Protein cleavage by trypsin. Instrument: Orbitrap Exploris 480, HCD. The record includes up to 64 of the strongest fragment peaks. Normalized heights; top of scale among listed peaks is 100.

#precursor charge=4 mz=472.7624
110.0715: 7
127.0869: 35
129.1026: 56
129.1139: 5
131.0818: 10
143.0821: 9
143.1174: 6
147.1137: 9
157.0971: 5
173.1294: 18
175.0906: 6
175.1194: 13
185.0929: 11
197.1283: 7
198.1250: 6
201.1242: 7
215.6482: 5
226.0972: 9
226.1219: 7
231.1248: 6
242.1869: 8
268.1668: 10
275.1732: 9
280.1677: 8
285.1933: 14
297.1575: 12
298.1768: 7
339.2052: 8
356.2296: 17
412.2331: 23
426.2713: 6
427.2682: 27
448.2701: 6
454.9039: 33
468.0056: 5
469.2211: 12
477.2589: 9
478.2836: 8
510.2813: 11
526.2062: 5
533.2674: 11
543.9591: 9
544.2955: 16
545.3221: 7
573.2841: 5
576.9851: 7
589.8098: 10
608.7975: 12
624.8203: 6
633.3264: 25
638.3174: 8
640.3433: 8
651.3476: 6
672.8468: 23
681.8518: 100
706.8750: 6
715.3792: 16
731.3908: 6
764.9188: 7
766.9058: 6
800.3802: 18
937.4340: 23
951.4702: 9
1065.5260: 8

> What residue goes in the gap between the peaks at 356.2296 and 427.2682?
They sit 71.0386 apart, and that matches alanine (A) (residue mass 71.0371).

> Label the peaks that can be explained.
y12^2	681.85
y1-H2O	129.10
y12^3	454.90
b4	427.27
y11^2	633.33
y8	937.43
y4	412.23
y12-H2O^2	672.85
y7	800.38
b3	356.23
b2	285.19
y8^2	469.22
y9^2	533.27
PS internal	185.09
y10^2	589.81
b2-NH3	268.17
AA internal	143.08
y1	147.11
y3	275.17
IK internal	242.19
b3-NH3	339.21
y6	640.34
PSI-H2O internal	280.17
y9	1065.53
imm. H	110.07
y2-NH3	201.12
PSI internal	298.18
VP internal	197.13
y13^2	731.39
PSIK internal	426.27
y11-NH3^2	624.82
y14^2	766.91
HC(+57.02)LD internal	526.21
PS-CO internal	157.10

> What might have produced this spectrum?
IK(+43.01)AAVPSIKHC(+57.02)LDHGAK [fairly high, 85%]; else another sequence or form [very low, 15%]

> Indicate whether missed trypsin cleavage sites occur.
1, namely after K9.

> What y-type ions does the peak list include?
y1, y3, y4, y6, y7, y8, y9, y10, y11, y12, y13 and y14.